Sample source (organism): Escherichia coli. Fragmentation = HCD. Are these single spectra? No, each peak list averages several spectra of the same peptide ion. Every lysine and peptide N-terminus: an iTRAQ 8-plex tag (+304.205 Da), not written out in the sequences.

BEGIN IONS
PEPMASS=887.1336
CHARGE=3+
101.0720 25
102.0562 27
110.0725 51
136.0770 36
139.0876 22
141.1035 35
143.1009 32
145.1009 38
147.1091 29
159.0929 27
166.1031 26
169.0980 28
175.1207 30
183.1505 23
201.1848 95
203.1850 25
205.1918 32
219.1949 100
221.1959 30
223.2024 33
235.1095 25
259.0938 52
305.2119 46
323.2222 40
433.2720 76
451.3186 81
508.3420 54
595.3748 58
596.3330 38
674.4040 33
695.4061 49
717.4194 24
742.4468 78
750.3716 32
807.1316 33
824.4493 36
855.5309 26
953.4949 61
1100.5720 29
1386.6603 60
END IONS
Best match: QYVEEFDGNIASFIFSGK (prob. 99%)
Calculated mass: 2658.3791 Da
Explained intensity: 51%
Protein match: Replicative helicase loader DnaC (dnaC, P0AEF0)
Residues the ladder does not order: D7-N9, I10-F13
Labelled peaks:
451.3186	y1+
742.4468	y4+
433.2720	b1+
953.4949	b5+
1386.6603	b9+
595.3748	y3+
508.3420	y2+
259.0938	internal-EE
695.4061	b3+
305.2119	tag ion
596.3330	b2+
136.0770	imm(Y)
824.4493	b4+
1100.5720	b6+
102.0562	imm(E)
855.5309	y5+
235.1095	internal-SF
101.0720	imm(Q)